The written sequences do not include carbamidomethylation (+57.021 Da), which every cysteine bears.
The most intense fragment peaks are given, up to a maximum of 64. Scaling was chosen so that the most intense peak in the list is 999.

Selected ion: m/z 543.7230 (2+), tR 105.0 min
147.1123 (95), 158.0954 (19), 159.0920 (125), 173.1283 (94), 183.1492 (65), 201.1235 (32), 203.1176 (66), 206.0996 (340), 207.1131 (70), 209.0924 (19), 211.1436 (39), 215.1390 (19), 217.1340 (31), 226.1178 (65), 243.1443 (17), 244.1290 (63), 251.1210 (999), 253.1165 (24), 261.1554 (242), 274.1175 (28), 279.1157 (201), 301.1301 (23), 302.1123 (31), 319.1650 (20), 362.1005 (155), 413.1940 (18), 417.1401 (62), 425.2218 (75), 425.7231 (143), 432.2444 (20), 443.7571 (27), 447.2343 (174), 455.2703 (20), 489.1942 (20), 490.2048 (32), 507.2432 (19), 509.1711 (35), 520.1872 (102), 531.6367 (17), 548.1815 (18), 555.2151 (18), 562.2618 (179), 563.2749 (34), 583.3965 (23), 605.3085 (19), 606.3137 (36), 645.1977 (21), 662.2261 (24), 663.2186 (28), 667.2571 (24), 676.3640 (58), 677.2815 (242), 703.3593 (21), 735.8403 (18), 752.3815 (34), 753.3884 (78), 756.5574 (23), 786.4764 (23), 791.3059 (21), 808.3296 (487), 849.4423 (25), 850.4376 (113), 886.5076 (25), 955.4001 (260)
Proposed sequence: MFMDDWNK - 0.99
Mods: none
Formula: C48H67N11O14S2
Theoretical neutral mass: 1085.4310 Da
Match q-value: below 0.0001
Protein: Probable transaldolase (tal, Q6MRM6)
Protein positions: 204-211
Peak identities:
y1: 147.1123
y2: 261.1554
y3: 447.2343
y4: 562.2618
y5: 677.2815
y6: 808.3296
y7: 955.4001
b2: 279.1157
y2-H2O: 243.1443
y2-NH3: 244.1290
y6-NH3: 791.3059
a2: 251.1210
int. DW-CO: 274.1175
int. WN: 301.1301
int. DW: 302.1123
int. MDD: 362.1005
int. DDW: 417.1401
int. FMDD: 509.1711
int. MDDW: 548.1815
immonium W: 159.0920

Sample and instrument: Recorded for this sample: organism: Bdellovibrio bacteriovorus; material: cells; extract: whole cell extract; method: Q Exactive, HCD, 120 min gradient. The enzyme used for digestion was trypsin. Frag. method: HCD.